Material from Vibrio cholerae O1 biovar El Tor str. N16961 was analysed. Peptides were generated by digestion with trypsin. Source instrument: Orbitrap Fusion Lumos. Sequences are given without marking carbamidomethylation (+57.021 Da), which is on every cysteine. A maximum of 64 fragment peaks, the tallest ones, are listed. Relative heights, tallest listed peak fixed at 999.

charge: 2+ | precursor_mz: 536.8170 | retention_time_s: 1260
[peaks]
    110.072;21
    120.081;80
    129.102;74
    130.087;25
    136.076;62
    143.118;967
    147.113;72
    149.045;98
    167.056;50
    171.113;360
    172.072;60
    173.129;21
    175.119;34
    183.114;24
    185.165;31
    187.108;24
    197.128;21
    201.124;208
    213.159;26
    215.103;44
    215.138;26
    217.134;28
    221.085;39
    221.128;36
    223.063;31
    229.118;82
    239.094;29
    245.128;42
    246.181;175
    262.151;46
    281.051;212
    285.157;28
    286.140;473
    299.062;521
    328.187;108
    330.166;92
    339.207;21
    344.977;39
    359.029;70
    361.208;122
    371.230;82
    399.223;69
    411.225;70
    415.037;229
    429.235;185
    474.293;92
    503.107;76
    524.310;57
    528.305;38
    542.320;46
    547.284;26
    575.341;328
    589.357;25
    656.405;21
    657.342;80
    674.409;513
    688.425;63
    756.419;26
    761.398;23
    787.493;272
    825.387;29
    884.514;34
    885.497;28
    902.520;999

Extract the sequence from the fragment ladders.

Precursor m/z 536.8170, charge 2+, neutral mass 1071.619 Da.

y ions: C-terminus first, starting mass water plus a proton (19.018):
y1 147.113: +128.095 = K
y2 246.181: +99.068 = V
y3 361.208: +115.027 = D
y4 474.293: +113.085 = L/I
y5 575.341: +101.048 = T
y6 674.409: +99.068 = V
y7 787.493: +113.084 = L/I
y8 902.520: +115.027 = D
MH+ exceeds the last y ion by 170.11, corresponding to a gap consistent with A + V, or G + L/I

Take a proton (1.007) as the start and read the b series from the N-terminus:
b2 171.113: +170.106 = a gap consistent with A + V, or G + L/I
b3 286.140: +115.027 = D
b4 399.223: +113.083 = L/I

The steps fix [170.106 Da]DLVTLDVK, where a mass stands for residues that they leave open. Mass does not tell L from I, so L stands for either.

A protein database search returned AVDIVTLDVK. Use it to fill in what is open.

Gap 170.106 -> AV (170.106)
The whole peptide comes to 1071.618 Da, against 1071.619 measured.

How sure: 0.99
Matched peaks: 902.520 y8; 143.118 a2; 674.409 y6; 286.140 b3; 171.113 b2; 575.341 y5; 787.493 y7; 201.124 int VT; 429.235 int DIVT; 246.181 y2; 361.208 y3; 328.187 int VDI; 474.293 y4; 330.166 int TLD; 371.230 a4; 229.118 int DI; 129.102 y1-H2O; 147.113 y1; 399.223 b4; 215.103 int VD; 528.305 parent-NH3^2; 884.514 y8-H2O; 185.165 int IV-CO; 885.497 y8-NH3; 215.138 int TL; 213.159 int IV; 130.087 y1-NH3; 183.114 int VT-H2O; 187.108 int VD-CO; 173.129 int VT-CO; 656.405 y6-H2O; 197.128 int TL-H2O